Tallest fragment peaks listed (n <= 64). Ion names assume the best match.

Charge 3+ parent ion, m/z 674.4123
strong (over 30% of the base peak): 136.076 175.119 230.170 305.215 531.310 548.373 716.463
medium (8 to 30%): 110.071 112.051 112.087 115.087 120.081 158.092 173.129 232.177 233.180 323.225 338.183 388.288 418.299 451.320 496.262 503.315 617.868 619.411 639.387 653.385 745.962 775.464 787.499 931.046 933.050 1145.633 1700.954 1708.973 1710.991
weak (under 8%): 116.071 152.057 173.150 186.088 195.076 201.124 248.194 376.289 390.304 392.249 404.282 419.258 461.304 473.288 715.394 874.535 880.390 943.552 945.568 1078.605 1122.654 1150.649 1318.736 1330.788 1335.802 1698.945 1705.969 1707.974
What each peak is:
305.22	intact tag
451.32	y_1
503.32	a_2
531.31	b_2
548.37	y_2
617.87	b_6^2
619.41	y_3
653.39	b_7^2
715.39	b_4
716.46	y_4
745.96	y_9^2
775.46	int(PSK(+304.21)SA)
787.50	y_5
874.54	y_6
Hits:
1. (+304.21)-PEPSK(+304.21)SAPAPK(+304.21) | almost certain
Mods: a TMTpro tag on the N-terminus, a TMTpro tag on K5 and a TMTpro tag on K11 | Formula: C73[13C]21H156N16[15N]6O25 | Monoisotopic mass: 2020.2139 Da | Precursor mass error: +0.6 ppm | Bonds covered: 8 of 10 | Order taken from the database: P1-E2, P3-S4

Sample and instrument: Derived from Homo sapiens. Experimental condition: strain: LNCaP; material: nuclear lysate. Digestion of the proteins employed trypsin. Fragmentation: HCD; instrument: Orbitrap Exploris 480.